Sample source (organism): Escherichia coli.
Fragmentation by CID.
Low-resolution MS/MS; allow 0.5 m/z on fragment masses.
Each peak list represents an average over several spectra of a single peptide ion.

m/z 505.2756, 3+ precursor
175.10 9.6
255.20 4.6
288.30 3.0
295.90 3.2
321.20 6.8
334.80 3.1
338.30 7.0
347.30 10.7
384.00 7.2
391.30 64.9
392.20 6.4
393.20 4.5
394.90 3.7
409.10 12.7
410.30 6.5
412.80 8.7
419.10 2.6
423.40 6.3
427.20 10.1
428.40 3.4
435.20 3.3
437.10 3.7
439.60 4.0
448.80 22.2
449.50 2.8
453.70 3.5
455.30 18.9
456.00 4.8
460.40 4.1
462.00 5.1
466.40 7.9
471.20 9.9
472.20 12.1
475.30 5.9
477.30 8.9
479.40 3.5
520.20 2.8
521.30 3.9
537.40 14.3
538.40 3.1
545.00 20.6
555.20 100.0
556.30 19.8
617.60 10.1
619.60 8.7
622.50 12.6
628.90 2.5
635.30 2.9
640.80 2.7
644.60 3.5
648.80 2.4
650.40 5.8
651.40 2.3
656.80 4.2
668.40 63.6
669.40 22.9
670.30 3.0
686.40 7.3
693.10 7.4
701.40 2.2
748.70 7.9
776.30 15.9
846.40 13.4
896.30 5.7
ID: ARGGIYEVLAHAEK 0.99
Share of listed intensity explained: 45%; Bonds covered: 5 of 13; From protein: D-serine dehydratase (dsdA, P00926)
Labelled peaks:
y5 555.20
y6 668.40
y6 iso1 669.40
y8^2+ 448.80
y5 iso1 556.30
b5 455.30
y5-H2O 537.40
b8 846.40
y3 347.30
b9-H2O^2+ 471.20
y6-H2O 650.40
y5-H2O iso1 538.40